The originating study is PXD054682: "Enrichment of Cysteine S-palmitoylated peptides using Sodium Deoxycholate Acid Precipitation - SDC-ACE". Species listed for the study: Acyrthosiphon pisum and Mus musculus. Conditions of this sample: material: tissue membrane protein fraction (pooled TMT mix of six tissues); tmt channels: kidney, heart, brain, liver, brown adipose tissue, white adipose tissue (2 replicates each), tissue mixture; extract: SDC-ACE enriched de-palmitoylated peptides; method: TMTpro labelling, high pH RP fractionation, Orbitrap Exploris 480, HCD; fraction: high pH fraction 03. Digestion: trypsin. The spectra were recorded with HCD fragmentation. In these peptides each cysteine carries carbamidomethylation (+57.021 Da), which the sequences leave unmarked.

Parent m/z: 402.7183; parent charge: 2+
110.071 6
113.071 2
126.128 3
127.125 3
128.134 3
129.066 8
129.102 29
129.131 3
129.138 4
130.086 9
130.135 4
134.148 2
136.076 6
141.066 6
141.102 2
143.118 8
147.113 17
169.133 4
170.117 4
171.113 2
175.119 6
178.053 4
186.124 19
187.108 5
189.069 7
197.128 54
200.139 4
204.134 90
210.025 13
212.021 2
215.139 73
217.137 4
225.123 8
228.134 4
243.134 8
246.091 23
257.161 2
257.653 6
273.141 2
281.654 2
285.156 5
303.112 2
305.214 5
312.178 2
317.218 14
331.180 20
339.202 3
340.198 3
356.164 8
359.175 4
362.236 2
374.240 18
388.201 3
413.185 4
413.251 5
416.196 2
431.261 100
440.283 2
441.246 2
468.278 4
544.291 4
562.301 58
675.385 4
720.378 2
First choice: ELMGGIGK
Probability correct: 0.99
Runners-up: n/a
Mods: none
Formula: C34H61N9O11S
Precursor mass error: +1.1 ppm
Backbone bonds with an ion: 7 of 7
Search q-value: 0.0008
Source protein: Reactive oxygen species modulator 1 (Romo1, P60603)
Observed mass: 803.422 Da
Residues whose order the peaks leave open: none
Fragment ions:
110.071 6 unassigned
113.071 2 unassigned
126.128 3 unassigned
127.125 3 unassigned
128.134 3 unassigned
129.066 8 unassigned
129.102 29 y1-H2O
129.131 3 unassigned
129.138 4 unassigned
130.086 9 y1-NH3
130.135 4 unassigned
134.148 2 unassigned
136.076 6 unassigned
141.066 6 unassigned
141.102 2 unassigned
143.118 8 GI-CO internal
147.113 17 y1
169.133 4 unassigned
170.117 4 unassigned
171.113 2 GI internal
175.119 6 unassigned
178.053 4 unassigned
186.124 19 y2-H2O
187.108 5 y2-NH3
189.069 7 MG internal
197.128 54 unassigned
200.139 4 unassigned
204.134 90 y2
210.025 13 unassigned
212.021 2 unassigned
215.139 73 a2
217.137 4 unassigned
225.123 8 b2-H2O
228.134 4 GGI internal
243.134 8 b2
246.091 23 MGG internal
257.161 2 unassigned
257.653 6 unassigned
273.141 2 y6-NH3++
281.654 2 y6++
285.156 5 GGIG internal
303.112 2 unassigned
305.214 5 unassigned
312.178 2 unassigned
317.218 14 y3
331.180 20 unassigned
339.202 3 unassigned
340.198 3 unassigned
356.164 8 b3-H2O
359.175 4 LMGG internal
362.236 2 unassigned
374.240 18 y4
388.201 3 unassigned
413.185 4 b4-H2O
413.251 5 unassigned
416.196 2 unassigned
431.261 100 y5
440.283 2 unassigned
441.246 2 unassigned
468.278 4 unassigned
544.291 4 unassigned
562.301 58 y6
675.385 4 y7
720.378 2 unassigned